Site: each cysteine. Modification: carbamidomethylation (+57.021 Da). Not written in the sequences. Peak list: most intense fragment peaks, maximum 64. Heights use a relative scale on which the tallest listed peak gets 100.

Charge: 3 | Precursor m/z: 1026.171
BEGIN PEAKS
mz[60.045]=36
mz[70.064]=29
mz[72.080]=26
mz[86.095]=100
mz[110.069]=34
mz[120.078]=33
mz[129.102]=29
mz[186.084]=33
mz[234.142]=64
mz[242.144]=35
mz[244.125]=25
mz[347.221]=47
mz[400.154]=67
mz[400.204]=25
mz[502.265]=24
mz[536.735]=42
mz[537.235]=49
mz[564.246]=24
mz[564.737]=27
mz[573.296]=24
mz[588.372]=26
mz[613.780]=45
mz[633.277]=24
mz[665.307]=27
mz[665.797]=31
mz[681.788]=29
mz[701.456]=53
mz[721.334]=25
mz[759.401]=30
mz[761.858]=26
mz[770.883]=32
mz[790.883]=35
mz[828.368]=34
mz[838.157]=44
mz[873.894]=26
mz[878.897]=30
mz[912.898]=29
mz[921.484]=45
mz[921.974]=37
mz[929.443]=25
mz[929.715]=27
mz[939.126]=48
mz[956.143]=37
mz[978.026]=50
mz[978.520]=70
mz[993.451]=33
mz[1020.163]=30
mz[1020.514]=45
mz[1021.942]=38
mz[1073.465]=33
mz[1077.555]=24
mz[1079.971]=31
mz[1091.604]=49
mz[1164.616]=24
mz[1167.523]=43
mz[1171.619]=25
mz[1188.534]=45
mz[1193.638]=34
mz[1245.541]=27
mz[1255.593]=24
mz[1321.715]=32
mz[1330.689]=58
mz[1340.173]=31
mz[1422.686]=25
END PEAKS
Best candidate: DFHGSVEAFHVNTVDTTGAGDAFIGALLSK
Posterior probability: 0.90
Modified residues: none; Theoretical neutral mass: 3075.4938 Da; Intensity explained: 41%; Bond coverage: 10 of 29; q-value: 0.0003; Source protein: fructokinase (L484_003616, W9RP12); Protein positions: 249-278; Residues whose order the peaks leave open: D1-H3, G4-H10, N12-T13, V14-D15, T17-A19, G20-F23, G25-L28, S29-K30
Peaks accounted for: {"234.142": "y2", "588.372": "y6", "701.456": "y7", "1091.604": "y11", "400.154": "b3", "564.246": "b10²⁺", "613.780": "b11²⁺", "721.334": "b13²⁺", "828.368": "b15²⁺", "878.897": "b16²⁺", "993.451": "b19²⁺", "1188.534": "b23²⁺", "129.102": "y1-H2O", "1330.689": "y27-NH3²⁺", "761.858": "b14-H2O²⁺", "1020.163": "p-H2O³⁺", "1020.514": "p-NH3³⁺", "186.084": "internal GAG", "60.045": "imm S", "72.080": "imm V", "86.095": "imm L/I", "110.069": "imm H", "120.078": "imm F"}

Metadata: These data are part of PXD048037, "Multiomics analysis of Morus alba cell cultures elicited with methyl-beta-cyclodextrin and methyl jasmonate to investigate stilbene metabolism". The material is from Morus alba. Conditions of this sample: material: suspension culture cells; extract: total protein, phenol extraction, tryptic digest. Proteolysis: trypsin. MS2 spectra: CID, acquired on 6550 iFunnel Q-TOF LC/MS.